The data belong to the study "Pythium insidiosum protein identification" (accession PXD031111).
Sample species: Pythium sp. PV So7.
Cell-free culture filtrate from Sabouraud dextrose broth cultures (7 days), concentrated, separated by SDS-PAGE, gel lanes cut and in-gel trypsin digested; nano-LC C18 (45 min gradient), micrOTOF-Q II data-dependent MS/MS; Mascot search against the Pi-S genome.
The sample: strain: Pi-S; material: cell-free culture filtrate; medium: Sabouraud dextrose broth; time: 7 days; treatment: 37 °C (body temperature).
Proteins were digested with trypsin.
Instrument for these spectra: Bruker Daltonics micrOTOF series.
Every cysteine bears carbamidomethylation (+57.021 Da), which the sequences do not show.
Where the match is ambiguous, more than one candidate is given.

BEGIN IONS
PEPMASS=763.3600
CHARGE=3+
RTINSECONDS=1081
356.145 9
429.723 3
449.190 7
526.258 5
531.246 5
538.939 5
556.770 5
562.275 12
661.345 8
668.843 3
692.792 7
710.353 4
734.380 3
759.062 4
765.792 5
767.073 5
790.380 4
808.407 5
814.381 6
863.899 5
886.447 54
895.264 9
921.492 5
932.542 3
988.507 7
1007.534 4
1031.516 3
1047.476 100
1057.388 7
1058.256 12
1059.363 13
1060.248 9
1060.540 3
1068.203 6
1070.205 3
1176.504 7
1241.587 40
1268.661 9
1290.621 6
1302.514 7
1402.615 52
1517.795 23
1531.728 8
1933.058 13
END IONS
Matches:
1. CSLKPGATAPEEPCEVICNR - 90%
PTMs: only the fixed ones
Chemical formula: C93H154N28O33S3
Theoretical neutral mass: 2287.0395 Da
Mass error: +8.1 ppm
Explained intensity: 61%
Backbone bonds with an ion: 7 of 19
From protein: phosphoethanolamine N-methyltransferase (P43SY_008052, A0AAD5LRS7)
Neutral mass: 2287.058 Da
Marked peaks:
| m/z | ion |
|---|---|
| 1047.476 | y8 |
| 886.447 | b9 |
| 1402.615 | y11 |
| 1241.587 | b12 |
| 562.275 | y4 |
| 356.145 | internal PEE |
| 661.345 | y5 |
| 692.792 | y11-H2O++ |
| 449.190 | y3 |
| 1176.504 | y9 |
| 556.770 | b11++ |
| 863.899 | b16++ |
| 790.380 | y6 |